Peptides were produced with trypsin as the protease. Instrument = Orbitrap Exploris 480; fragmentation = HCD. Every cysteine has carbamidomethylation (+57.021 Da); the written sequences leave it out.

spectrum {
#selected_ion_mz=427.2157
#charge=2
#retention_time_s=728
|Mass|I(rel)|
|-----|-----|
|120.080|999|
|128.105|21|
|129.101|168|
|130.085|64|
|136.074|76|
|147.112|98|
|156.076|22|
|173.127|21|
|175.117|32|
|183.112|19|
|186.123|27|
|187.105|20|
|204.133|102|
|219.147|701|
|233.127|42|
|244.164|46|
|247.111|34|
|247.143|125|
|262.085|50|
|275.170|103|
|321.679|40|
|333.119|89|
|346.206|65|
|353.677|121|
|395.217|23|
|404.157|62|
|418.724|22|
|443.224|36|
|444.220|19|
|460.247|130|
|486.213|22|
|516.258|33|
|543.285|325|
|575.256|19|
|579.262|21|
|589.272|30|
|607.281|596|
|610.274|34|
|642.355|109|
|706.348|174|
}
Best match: FVM[Oxidation]NAAGK
Chance of being right: 99%
PTMs: oxidation on M3 | Chemical formula: C37H60N10O11S | Calculated monoisotopic mass: 852.4164 Da | Precursor mass error: +0.6 ppm | Order not fixed by the main ion series: none
Fragment matches: 120.080: imm. F, 129.101: y1-H2O, 130.085: y1-NH3, 147.112: y1, 186.123: y2-H2O, 187.105: y2-NH3, 204.133: y2, 219.147: a2, 247.111: int. VM[Oxidation], 247.143: b2, 262.085: int. M[Oxidation]N, 275.170: y3, 321.679: y7-CH4SO++, 333.119: int. M[Oxidation]NA, 346.206: y4, 353.677: y7++, 404.157: int. M[Oxidation]NAA, 443.224: y5-NH3, 444.220: b4-CH4SO, 460.247: y5, 543.285: y6-CH4SO, 579.262: b5, 607.281: y6, 642.355: y7-CH4SO, 706.348: y7